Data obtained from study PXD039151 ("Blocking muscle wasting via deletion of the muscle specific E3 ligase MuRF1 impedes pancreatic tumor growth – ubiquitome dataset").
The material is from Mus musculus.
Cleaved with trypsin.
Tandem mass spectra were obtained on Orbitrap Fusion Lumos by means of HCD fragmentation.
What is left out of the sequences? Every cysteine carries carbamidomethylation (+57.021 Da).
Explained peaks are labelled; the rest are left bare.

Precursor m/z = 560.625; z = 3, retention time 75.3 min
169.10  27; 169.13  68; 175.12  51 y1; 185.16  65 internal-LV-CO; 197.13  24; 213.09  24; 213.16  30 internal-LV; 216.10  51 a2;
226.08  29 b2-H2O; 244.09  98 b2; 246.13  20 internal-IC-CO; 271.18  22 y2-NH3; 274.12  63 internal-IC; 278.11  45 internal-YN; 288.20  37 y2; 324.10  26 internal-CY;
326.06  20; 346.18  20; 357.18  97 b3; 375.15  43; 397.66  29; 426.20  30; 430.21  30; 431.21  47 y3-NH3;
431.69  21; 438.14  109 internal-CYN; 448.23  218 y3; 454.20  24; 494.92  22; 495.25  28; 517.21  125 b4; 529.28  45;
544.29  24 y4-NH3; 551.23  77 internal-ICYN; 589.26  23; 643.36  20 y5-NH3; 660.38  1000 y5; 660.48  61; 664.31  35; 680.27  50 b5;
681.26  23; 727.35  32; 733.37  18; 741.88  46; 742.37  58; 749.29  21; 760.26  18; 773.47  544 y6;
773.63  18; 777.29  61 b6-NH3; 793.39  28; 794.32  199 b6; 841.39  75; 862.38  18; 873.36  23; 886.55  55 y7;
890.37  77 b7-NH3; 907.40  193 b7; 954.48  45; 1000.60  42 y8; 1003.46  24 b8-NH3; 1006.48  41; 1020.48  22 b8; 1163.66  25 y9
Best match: NEICYNILVLCLR
Estimated probability: 0.99
Other candidates: -
Modifications: only the fixed ones; Bond coverage: 10 of 12; Precursor neutral mass: 1678.853 Da; Order not shown by the fragments: N1-E2, V9-L10